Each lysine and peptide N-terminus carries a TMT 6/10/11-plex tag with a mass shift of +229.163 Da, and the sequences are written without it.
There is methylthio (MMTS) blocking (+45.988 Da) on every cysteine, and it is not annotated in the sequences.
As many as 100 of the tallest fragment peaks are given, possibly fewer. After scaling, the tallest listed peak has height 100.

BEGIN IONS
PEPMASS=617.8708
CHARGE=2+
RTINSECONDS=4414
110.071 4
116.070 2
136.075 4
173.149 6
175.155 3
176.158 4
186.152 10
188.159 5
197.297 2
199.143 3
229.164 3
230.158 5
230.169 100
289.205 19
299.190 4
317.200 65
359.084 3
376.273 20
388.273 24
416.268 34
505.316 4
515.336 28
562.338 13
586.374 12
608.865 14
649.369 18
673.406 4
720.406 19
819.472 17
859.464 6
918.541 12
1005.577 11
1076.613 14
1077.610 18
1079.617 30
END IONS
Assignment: SVVASGEK - almost certain, 99%
Molecular formula: C48[13C]8H97N11[15N]2O17
Calculated monoisotopic mass: 1233.7334 Da
Precursor error: -5.2 ppm
Explained intensity: 77%
Backbone bonds with an ion: 7 of 7
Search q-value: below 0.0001
Order taken from the database: none
Fragment ions: y1+ 376.273, y2+ 505.316, y3+ 562.338, y4+ 649.369, y5+ 720.406, y6+ 819.472, y7+ 918.541, b1+ 317.200, b2+ 416.268, b3+ 515.336, b4+ 586.374, b5+ 673.406, b7+ 859.464, a1+ 289.205, a2+ 388.273, parent-H2O++ 608.865, int. VV 199.143, intact tag 230.169

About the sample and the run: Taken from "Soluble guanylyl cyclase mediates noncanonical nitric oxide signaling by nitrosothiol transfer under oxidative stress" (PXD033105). Species in the dataset: Mus musculus and Rattus norvegicus. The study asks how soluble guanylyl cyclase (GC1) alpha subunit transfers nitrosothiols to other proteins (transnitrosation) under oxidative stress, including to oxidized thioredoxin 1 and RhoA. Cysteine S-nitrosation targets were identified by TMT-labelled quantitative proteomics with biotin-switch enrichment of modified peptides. Proteolysis was carried out with trypsin. The instrument used was Q Exactive HF.